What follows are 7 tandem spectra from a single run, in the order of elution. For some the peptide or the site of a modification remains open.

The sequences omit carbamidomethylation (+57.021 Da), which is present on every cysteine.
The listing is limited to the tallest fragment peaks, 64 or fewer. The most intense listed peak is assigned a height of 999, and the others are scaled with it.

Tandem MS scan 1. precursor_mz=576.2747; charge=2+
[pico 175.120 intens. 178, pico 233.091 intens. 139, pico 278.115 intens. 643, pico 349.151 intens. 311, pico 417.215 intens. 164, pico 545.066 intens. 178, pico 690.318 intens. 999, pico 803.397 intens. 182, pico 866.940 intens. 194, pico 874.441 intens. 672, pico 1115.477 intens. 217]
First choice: YNALTNNGER
Certainty: highly likely
Other candidates: none
Theoretical neutral mass: 1150.5367 Da | Intensity explained: 77% | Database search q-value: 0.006 | Neutral mass: 1150.535 Da | Order not shown by the fragments: Y1-N2, T5-E9
Peak annotations: 175.120 y1; 690.318 y6; 803.397 y7; 874.441 y8; 278.115 b2; 349.151 b3

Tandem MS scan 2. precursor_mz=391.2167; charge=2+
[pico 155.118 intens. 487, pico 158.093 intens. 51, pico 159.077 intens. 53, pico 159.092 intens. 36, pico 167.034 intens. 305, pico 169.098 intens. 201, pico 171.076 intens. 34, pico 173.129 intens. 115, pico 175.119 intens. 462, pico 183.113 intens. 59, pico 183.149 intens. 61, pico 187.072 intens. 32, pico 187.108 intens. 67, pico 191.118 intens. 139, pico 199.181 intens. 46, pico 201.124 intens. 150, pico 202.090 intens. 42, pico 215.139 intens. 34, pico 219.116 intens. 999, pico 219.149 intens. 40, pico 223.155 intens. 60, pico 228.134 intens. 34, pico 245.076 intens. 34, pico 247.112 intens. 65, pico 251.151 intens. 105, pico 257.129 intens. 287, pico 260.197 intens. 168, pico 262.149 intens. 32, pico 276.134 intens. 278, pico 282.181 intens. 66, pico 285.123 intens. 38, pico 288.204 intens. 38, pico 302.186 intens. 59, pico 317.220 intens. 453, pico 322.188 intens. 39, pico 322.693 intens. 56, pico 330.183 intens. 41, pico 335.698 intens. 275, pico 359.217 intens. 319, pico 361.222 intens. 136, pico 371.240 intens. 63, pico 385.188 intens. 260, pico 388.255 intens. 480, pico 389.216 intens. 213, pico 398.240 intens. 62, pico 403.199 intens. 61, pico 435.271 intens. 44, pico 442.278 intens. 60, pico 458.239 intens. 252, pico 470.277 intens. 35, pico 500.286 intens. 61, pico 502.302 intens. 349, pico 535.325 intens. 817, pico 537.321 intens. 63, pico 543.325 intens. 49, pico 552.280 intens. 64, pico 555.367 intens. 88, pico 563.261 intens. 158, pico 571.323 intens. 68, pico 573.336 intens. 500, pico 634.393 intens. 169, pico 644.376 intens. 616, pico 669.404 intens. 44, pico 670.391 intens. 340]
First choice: M[Oxidation]VFAGIK
Certainty: more likely than not
Other candidates: none
Neutral mass: 780.419 Da
Peak annotations: 260.197 y2; 317.220 y3; 388.255 y4; 535.325 y5; 634.393 y6; 247.112 b2; 183.113 b2-CH4SO; 330.183 b3-CH4SO; 458.239 b5-CH4SO; 571.323 b6-CH4SO; 219.116 a2; 359.217 precursor-CH4SO^2+; 276.134 int. FAG

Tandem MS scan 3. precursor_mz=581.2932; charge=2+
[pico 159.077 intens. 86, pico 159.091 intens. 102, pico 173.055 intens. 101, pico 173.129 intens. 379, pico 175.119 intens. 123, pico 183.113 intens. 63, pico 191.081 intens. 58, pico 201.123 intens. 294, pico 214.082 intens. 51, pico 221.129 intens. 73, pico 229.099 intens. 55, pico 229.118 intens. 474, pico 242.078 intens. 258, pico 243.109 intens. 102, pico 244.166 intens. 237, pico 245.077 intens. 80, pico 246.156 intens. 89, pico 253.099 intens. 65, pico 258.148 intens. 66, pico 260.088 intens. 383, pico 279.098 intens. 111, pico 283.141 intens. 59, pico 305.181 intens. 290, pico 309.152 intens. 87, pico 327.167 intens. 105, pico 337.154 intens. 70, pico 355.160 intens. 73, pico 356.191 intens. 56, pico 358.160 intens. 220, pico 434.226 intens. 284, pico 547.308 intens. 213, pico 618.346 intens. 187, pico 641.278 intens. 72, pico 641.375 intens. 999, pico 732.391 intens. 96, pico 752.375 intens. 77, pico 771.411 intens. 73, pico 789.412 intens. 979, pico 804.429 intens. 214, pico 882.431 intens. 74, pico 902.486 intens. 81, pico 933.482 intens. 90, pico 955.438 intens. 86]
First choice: LDEYPGQLAR
Certainty: about even
Other candidates: none
Neutral mass: 1160.572 Da
Peak annotations: 175.119 y1; 246.156 y2; 641.375 y6; 804.429 y7; 933.482 y8; 229.118 b2; 358.160 b3; 201.123 a2; 283.141 int. PGQ

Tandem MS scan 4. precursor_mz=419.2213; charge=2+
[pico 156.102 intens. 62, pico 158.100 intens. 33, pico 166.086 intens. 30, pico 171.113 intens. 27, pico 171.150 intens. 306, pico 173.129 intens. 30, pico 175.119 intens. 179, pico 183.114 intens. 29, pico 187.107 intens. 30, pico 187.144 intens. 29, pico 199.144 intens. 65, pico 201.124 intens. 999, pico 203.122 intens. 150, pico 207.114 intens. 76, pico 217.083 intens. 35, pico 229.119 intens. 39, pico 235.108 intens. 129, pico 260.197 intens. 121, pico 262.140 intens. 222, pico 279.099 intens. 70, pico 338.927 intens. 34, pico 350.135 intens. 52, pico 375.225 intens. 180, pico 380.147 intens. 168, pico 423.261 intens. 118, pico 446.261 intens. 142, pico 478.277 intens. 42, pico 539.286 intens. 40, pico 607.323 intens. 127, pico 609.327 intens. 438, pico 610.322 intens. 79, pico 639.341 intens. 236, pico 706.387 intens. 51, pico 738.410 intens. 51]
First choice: DIYALDK
Certainty: about even
Other candidates: none
Neutral mass: 836.428 Da
Peak annotations: 262.140 y2; 375.225 y3; 446.261 y4; 609.327 y5; 229.119 b2; 201.124 a2; 207.114 int. YA-CO; 235.108 int. YA

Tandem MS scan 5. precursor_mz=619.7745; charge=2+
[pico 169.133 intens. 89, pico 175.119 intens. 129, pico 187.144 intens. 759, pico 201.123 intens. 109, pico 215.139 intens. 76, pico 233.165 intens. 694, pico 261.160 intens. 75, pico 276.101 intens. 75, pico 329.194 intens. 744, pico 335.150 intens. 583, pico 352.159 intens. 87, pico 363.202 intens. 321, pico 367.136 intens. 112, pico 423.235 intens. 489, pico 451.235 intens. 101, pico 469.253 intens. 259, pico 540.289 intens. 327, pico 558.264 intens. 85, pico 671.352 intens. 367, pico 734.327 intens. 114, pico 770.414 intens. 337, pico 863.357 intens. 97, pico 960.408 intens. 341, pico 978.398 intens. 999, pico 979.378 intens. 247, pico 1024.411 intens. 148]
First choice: FIDENGLDCR
Certainty: highly likely
Other candidates: none
Theoretical neutral mass: 1237.5397 Da | Intensity explained: 33% | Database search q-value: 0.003 | Neutral mass: 1237.534 Da | Order not shown by the fragments: F1-I2, D3-E4, N5-D8
Peak annotations: 175.119 y1; 335.150 y2; 734.327 y6; 978.398 y8; 261.160 b2; 233.165 a2

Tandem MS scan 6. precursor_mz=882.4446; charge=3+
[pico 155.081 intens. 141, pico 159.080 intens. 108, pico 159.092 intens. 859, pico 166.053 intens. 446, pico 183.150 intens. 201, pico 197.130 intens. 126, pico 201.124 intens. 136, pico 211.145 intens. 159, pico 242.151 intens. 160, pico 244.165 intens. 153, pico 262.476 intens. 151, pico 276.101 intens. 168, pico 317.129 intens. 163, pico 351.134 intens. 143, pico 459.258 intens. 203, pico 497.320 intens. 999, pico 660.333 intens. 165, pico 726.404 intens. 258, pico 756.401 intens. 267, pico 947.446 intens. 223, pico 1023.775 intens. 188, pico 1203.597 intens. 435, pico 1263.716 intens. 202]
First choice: no reliable match
Neutral mass: 2644.312 Da

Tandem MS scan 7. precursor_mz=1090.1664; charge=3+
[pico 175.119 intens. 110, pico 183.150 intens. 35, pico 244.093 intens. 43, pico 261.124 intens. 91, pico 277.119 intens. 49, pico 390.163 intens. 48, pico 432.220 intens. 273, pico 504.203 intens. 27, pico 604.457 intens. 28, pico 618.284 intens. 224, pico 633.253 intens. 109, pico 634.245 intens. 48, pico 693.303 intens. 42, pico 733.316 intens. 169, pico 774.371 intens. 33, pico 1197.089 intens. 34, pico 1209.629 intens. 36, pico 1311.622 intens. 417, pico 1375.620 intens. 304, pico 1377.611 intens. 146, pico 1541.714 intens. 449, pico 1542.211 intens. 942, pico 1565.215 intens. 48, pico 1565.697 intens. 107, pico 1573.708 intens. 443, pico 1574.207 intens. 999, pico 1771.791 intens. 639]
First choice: no reliable match
Neutral mass: 3267.477 Da

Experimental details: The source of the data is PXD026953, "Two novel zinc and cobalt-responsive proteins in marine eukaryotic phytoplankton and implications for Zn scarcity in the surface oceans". The study asks how marine diatoms respond at the proteome level to scarce zinc and cobalt, and identifies two Zn/Co responsive proteins (ZCRP-A and ZCRP-B). In this dataset, Thalassiosira pseudonana cultures grown with added zinc (no cobalt) or with a range of added cobalt (no zinc) were analysed by label-free global proteomics. The sample: organism: Thalassiosira pseudonana; strain: CCMP1335; material: whole cells; treatment: cobalt added (no zinc); time: log phase; medium: EDTA-buffered trace metal seawater medium. Proteolytic enzyme: trypsin. Instrument used: Q Exactive.